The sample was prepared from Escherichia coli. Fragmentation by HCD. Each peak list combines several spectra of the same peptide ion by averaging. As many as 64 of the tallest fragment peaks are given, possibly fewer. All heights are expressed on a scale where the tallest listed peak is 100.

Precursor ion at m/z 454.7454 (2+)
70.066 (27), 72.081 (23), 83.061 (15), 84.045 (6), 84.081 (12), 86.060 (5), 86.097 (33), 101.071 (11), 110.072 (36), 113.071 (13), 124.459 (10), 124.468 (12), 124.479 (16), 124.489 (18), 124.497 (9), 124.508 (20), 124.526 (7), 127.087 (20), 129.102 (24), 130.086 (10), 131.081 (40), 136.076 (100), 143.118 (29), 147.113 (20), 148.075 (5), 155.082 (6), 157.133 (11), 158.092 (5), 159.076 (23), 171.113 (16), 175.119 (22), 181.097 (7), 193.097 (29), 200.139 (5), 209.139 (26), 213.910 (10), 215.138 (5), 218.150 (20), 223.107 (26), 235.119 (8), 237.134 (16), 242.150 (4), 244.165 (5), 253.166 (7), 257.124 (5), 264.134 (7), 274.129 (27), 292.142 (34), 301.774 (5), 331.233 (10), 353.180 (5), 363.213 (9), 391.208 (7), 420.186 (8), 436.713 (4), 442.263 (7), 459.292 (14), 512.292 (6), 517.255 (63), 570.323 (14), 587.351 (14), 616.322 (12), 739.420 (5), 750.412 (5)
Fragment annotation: 147.113 -> y1 | 218.150 -> y2 | 331.233 -> y3 | 459.292 -> y4 | 587.351 -> y5 | 750.412 -> y6 | 159.076 -> b2 | 129.102 -> y1-H2O | 130.086 -> y1-NH3 | 200.139 -> y2-H2O | 442.263 -> y4-NH3 | 570.323 -> y5-NH3 | 131.081 -> a2 | 420.186 -> int. YQQ | 84.045 -> immonium Q-NH3 | 84.081 -> immonium K-NH3 | 86.097 -> immonium L/I | 101.071 -> immonium Q | 136.076 -> immonium Y
Proposed peptide: ASYQQLAK [almost certain, 99%]
Formula: C40H65N11O13; Theoretical neutral mass: 907.4763 Da; Intensity explained: 36%; Backbone bonds with an ion: 6 of 7